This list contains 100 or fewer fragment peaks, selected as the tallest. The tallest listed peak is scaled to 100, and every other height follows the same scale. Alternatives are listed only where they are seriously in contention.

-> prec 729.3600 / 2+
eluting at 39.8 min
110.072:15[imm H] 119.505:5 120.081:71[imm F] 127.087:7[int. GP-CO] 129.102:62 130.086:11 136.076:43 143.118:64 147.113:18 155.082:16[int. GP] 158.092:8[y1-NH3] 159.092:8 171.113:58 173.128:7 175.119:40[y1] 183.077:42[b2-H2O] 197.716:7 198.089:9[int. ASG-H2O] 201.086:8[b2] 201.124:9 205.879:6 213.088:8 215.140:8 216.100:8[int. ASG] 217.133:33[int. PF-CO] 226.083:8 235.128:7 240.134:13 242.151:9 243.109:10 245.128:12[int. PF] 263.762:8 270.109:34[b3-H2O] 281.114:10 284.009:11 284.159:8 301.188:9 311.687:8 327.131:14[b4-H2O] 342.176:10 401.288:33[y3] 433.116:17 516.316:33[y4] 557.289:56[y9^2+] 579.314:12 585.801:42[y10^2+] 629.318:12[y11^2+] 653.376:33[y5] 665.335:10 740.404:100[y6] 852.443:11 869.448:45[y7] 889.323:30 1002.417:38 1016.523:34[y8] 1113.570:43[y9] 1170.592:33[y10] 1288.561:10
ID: [Acetyl]-SASGPFESHDLLR (very likely)
Chemical formula: C63H96N18O22; Monoisotopic mass: 1456.6947 Da; Protein's organism: Homo sapiens; Observed mass: 1456.705 Da

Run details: The specimen is from Homo sapiens. Fragmentation was done with HCD.